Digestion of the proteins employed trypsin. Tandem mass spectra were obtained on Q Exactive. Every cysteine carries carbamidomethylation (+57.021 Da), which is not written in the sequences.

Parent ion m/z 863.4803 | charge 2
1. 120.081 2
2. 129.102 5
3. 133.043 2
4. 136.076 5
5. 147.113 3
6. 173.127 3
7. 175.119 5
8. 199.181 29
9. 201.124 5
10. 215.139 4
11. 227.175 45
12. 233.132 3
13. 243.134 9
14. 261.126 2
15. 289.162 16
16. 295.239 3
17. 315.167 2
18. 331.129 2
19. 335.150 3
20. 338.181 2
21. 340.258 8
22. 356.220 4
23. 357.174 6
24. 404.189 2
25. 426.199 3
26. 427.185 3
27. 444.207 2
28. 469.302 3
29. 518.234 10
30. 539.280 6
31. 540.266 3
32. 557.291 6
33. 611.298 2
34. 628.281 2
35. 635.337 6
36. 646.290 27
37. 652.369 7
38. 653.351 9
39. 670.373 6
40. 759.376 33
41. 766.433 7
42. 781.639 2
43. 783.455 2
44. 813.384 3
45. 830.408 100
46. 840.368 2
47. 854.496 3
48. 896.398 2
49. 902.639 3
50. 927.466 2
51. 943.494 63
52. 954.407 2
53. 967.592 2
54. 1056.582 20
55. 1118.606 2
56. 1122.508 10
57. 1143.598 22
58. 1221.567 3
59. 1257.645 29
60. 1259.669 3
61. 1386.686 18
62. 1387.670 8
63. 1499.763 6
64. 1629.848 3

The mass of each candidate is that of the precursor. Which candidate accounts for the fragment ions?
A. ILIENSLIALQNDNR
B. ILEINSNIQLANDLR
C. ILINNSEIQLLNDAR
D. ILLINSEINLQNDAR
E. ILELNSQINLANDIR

A, namely ILIENSLIALQNDNR. Series b and y, matched ions: 19 for A, 9 for B, 5 for C, 8 for D and 9 for E.

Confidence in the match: 0.99
Marked peaks: SL-CO internal at 173.127, y1+ at 175.119, a2+ at 199.181, SL internal at 201.124, IE-CO internal at 215.139, b2+ at 227.175, IE internal at 243.134, y2+ at 289.162, NSL internal at 315.167, b3+ at 340.258, LIE internal at 356.220, IEN internal at 357.174, y3+ at 404.189, IENS internal at 444.207, b4+ at 469.302, y4+ at 518.234, y5-H2O+ at 628.281, y5+ at 646.290, b6-H2O+ at 652.369, b6-NH3+ at 653.351, b6+ at 670.373, y6+ at 759.376, b7-NH3+ at 766.433, b7+ at 783.455, y7-NH3+ at 813.384, y7+ at 830.408, y8+ at 943.494, b9+ at 967.592, y9+ at 1056.582, y10+ at 1143.598, y11+ at 1257.645, y12+ at 1386.686, y13+ at 1499.763